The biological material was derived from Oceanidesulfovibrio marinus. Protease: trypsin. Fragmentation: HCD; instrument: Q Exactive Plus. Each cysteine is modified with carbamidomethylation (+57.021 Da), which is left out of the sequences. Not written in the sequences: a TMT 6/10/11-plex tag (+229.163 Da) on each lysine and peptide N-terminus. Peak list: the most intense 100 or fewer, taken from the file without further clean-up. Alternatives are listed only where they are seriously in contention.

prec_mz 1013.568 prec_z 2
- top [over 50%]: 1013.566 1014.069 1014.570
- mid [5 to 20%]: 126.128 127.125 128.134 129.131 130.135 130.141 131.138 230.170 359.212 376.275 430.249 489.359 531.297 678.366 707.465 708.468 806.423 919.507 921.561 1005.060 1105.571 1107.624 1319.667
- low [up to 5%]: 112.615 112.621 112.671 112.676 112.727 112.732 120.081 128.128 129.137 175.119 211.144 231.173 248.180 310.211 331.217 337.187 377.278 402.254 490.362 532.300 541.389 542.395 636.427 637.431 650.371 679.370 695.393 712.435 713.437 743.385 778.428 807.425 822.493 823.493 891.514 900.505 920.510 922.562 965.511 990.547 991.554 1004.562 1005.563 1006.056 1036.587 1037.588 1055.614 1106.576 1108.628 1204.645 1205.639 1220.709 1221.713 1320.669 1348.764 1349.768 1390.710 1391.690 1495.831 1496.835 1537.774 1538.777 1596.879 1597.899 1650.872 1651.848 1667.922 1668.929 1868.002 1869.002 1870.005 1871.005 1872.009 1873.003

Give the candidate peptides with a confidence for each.
#1 EATFQIADVDAFLK - firm, 99%

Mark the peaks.
y1 +K at 376.275; y2 +L at 489.359; y3 +F at 636.427; y4 +A at 707.465; y5 +D at 822.493; y6 +V at 921.561; y7 +D at 1036.587; y8 +A at 1107.624; y9 +I at 1220.709; y10 +Q at 1348.764; y11 +F at 1495.831; y12 +T at 1596.879; y13 +A at 1667.922; b1 +E at 359.212; b2 +A at 430.249; b3 +T at 531.297; b4 +F at 678.366; b5 +Q at 806.423; b6 +I at 919.507; b7 +A at 990.547; b8 +D at 1105.571; b9 +V at 1204.645; b10 +D at 1319.667; b11 +A at 1390.710; b12 +F at 1537.774; a1 at 331.217; a2 at 402.254; a4 at 650.371; a5 at 778.428; a6 at 891.514; p-H2O(2+) at 1004.562; p(2+) at 1013.566; immonium F at 120.081; whole tag at 230.170; reporter at 126.128; reporter at 127.125; reporter at 128.128; reporter at 128.134; reporter at 129.131; reporter at 129.137; reporter at 130.135; reporter at 130.141; reporter at 131.138; whole tag 13C at 231.173; y1 13C at 377.278; y2 13C at 490.362; b3 13C at 532.300; y3 13C at 637.431; b4 13C at 679.370; y4 13C at 708.468; b5 13C at 807.425; y5 13C at 823.493; b6 13C at 920.510; y6 13C at 922.562; b7 13C at 991.554; p-H2O(2+) 13C at 1005.060; p-H2O(2+) 13C2 at 1005.563; p-H2O(2+) 13C3 at 1006.056; p(2+) 13C at 1014.069; p(2+) 13C2 at 1014.570; y7 13C at 1037.588; b8 13C at 1106.576; y8 13C at 1108.628; b9 13C at 1205.639; y9 13C at 1221.713; b10 13C at 1320.669; y10 13C at 1349.768; y11 13C at 1496.835; b12 13C at 1538.777; y13 13C at 1668.929

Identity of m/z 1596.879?
Peak at m/z 1596.879, assigned y12: the last 12 residues (TFQIADVDAFLK), charge 1+.

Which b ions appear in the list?
b1, b2, b3, b4, b5, b6, b7, b8, b9, b10, b11 and b12.

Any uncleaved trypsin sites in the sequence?
No site was missed.